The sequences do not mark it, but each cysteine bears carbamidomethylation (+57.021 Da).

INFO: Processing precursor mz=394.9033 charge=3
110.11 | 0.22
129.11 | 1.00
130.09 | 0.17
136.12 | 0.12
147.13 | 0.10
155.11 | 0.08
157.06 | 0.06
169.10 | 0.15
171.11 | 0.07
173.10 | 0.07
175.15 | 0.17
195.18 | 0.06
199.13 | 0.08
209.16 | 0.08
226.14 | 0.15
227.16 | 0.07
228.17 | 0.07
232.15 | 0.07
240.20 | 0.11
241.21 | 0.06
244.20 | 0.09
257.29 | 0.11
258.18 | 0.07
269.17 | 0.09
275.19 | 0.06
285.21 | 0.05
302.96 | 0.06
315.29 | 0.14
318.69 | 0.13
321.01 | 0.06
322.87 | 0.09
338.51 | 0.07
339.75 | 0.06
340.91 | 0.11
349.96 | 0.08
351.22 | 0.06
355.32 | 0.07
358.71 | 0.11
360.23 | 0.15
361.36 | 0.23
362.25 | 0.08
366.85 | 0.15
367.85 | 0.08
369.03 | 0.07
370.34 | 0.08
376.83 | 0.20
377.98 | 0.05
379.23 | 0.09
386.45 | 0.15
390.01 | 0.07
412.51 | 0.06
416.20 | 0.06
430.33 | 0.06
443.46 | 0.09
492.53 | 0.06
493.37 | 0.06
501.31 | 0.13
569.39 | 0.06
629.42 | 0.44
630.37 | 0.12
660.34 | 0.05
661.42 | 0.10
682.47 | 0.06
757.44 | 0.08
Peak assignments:
- 147.13: y_1 +K
- 360.23: y_3 +GR
- 629.42: y_6 +PGD
- 315.29: y_6^2
- 757.44: y_7 +K
- 379.23: y_7^2
- 443.46: y_8^2 +K
- 361.36: y_10^3 +PV
- 199.13: b_2 +TP
- 129.11: y_1-18
- 285.21: y_2-18
- 171.11: a_2
- 630.37: y_6 M+1
First choice: TPVKKPGDGRK
Confidence: high
Molecular formula: C51H91N17O15
Calculated mass: 1181.6881 Da
Precursor mass error: +0.0 ppm
Matched intensity: 36%
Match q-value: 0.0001
Protein match: Double-stranded RNA-binding protein Staufen homolog 1 (Stau1, Q9Z108)
Residues: 282-292
Neutral mass: 1181.688 Da

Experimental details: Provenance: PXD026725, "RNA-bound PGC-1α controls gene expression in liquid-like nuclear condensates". Sample species: Mus musculus. Protease used: trypsin. Fragment tolerance: 0.5 m/z.